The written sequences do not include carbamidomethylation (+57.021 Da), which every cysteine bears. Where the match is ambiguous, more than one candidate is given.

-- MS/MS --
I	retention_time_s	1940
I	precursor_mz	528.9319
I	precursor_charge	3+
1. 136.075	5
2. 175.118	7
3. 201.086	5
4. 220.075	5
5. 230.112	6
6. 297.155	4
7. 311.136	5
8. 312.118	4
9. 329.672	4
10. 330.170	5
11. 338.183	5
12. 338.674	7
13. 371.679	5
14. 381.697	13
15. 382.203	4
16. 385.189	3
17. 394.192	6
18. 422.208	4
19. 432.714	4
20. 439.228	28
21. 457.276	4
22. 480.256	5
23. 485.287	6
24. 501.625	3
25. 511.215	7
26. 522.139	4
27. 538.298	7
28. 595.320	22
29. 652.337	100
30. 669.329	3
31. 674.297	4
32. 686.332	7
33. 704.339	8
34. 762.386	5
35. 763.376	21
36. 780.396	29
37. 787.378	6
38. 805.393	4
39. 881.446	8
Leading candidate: CSK(gg)TLTQGGVTYR [almost certain]
PTMs: a diglycine remnant of ubiquitin on K3; Calculated monoisotopic mass: 1583.7726 Da; Error: +0.8 ppm; Intensity explained: 79%; Organism: Mus musculus; Observed mass: 1583.774 Da
Peak annotations: 175.118: y1, 338.183: y2, 439.228: y3, 538.298: y4, 595.320: y5, 652.337: y6, 780.396: y7, 881.446: y8, 704.339: b5, 805.393: b6, 422.208: y3-NH3, 762.386: y7-H2O, 763.376: y7-NH3, 381.697: y7-H2O²⁺, 432.714: y8-NH3²⁺, 686.332: b5-H2O, 787.378: b6-H2O, 394.192: b6-H2O²⁺, 220.075: a2, 230.112: internal TQ, 457.276: internal K(gg)TL, 136.075: imm Y

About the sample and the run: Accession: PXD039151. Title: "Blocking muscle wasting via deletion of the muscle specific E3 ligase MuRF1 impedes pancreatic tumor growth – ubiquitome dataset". Biological source: Mus musculus. Conditions of this sample: material: tibialis anterior muscle (pooled); extract: diGly (K-ε-GG) ubiquitin remnant peptide enrichment. Cleaved with trypsin. The fragmentation method was HCD, and the measurements were made on Orbitrap Fusion Lumos.